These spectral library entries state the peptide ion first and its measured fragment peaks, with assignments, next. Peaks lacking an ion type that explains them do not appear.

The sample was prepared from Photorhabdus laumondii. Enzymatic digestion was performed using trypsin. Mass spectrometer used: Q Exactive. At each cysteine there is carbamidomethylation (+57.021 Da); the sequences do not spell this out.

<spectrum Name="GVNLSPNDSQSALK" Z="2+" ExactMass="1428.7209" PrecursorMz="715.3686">
<data>
  <p mz="129.103" intensity="45" ion="a2"/>
  <p mz="130.087" intensity="7" ion="y1-NH3"/>
  <p mz="147.113" intensity="18" ion="y1"/>
  <p mz="157.097" intensity="26" ion="b2"/>
  <p mz="200.140" intensity="18" ion="int(NL-CO)"/>
  <p mz="201.124" intensity="4" ion="int(LS)"/>
  <p mz="214.118" intensity="4" ion="int(VN)"/>
  <p mz="228.135" intensity="20" ion="int(NL)"/>
  <p mz="242.186" intensity="6" ion="y2-H2O"/>
  <p mz="260.197" intensity="8" ion="y2"/>
  <p mz="271.140" intensity="75" ion="b3"/>
  <p mz="297.153" intensity="3" ion="int(NLS-H2O)"/>
  <p mz="315.168" intensity="9" ion="int(NLS)"/>
  <p mz="327.129" intensity="3" ion="int(PND)"/>
  <p mz="356.230" intensity="9" ion="a4"/>
  <p mz="384.225" intensity="9" ion="b4"/>
  <p mz="414.163" intensity="4" ion="int(SPND)"/>
  <p mz="418.267" intensity="5" ion="y4"/>
  <p mz="443.261" intensity="6" ion="a5"/>
  <p mz="454.230" intensity="10" ion="b5-NH3"/>
  <p mz="471.256" intensity="13" ion="b5"/>
  <p mz="480.243" intensity="10" ion="y9^2"/>
  <p mz="523.760" intensity="6" ion="y10^2"/>
  <p mz="633.359" intensity="9" ion="y6"/>
  <p mz="748.384" intensity="4" ion="y7"/>
  <p mz="862.431" intensity="5" ion="y8"/>
  <p mz="941.475" intensity="4" ion="y9-H2O"/>
  <p mz="942.459" intensity="3" ion="y9-NH3"/>
  <p mz="959.481" intensity="100" ion="y9"/>
  <p mz="1028.507" intensity="3" ion="y10-H2O"/>
  <p mz="1029.482" intensity="3" ion="y10-NH3"/>
  <p mz="1046.513" intensity="55" ion="y10"/>
  <p mz="1159.598" intensity="9" ion="y11"/>
</data>
</spectrum>
Chance of being right: 0.99